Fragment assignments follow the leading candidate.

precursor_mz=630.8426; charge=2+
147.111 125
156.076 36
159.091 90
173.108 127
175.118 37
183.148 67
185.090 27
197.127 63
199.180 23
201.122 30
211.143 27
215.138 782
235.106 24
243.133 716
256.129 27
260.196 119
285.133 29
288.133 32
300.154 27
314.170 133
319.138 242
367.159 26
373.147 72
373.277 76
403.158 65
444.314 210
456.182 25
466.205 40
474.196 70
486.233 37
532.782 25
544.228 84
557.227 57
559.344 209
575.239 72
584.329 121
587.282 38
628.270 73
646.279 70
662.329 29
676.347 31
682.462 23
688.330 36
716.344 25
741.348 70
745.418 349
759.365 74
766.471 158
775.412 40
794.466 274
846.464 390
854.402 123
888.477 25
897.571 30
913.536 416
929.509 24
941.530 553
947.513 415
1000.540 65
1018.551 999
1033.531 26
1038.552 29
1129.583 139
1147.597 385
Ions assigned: 147.111 is y1+ | 260.196 is y2+ | 373.277 is y3+ | 444.314 is y4+ | 559.344 is y5+ | 745.418 is y6+ | 846.464 is y7+ | 947.513 is y8+ | 1018.551 is y9+ | 1147.597 is y10+ | 243.133 is b2+ | 314.170 is b3+ | 929.509 is y8-H2O+ | 1000.540 is y9-H2O+ | 1129.583 is y10-H2O+ | 215.138 is a2+ | 288.133 is int TW | 300.154 is int DAL | 373.147 is int WDA | 403.158 is int TWD | 474.196 is int TWDA | 486.233 is int WDAL | 159.091 is imm(W)
Top hit: IEATTWDALIK (prob. 0.99)
Modifications: none | Elemental formula: C58H93N13O18 | Mass error: -4.4 ppm | Order taken from the database: none

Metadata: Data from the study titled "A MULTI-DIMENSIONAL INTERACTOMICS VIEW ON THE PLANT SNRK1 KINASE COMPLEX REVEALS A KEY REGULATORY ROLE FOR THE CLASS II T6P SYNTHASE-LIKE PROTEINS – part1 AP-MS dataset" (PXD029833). Biological source: Arabidopsis thaliana. The study maps the protein interaction landscape of the plant SnRK1 kinase complex in Arabidopsis. This part holds affinity purification–mass spectrometry runs of GSrhino-tagged SnRK1 subunits and interactors, expressed in cell cultures or seedlings, with some experiments using DSP cross-linking or digitonin. The enzyme used for digestion was trypsin.